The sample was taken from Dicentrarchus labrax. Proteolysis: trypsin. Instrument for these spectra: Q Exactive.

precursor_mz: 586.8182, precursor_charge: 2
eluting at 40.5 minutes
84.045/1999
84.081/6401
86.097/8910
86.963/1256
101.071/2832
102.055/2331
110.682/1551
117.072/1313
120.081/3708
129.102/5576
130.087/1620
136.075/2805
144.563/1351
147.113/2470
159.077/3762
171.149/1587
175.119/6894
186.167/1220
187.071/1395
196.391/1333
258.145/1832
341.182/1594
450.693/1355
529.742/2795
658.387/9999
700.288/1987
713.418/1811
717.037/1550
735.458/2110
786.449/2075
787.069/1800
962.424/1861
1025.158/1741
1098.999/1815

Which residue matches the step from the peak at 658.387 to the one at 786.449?
That is a gap of 128.062, so it matches glutamine (Q) (residue mass 128.059).

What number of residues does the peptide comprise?
Number of residues: 11.

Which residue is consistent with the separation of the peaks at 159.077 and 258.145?
The peaks are 99.068 apart, matching valine (V) with residue mass 99.068.

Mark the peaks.
y1	175.119
y6	658.387
y7	786.449
b2	159.077
b3	258.145
immonium E-H2O	84.045
immonium L/I	86.097
immonium Q	101.071
immonium E	102.055

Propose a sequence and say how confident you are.
#1 TGVEQPSSVLR (confidence 99%)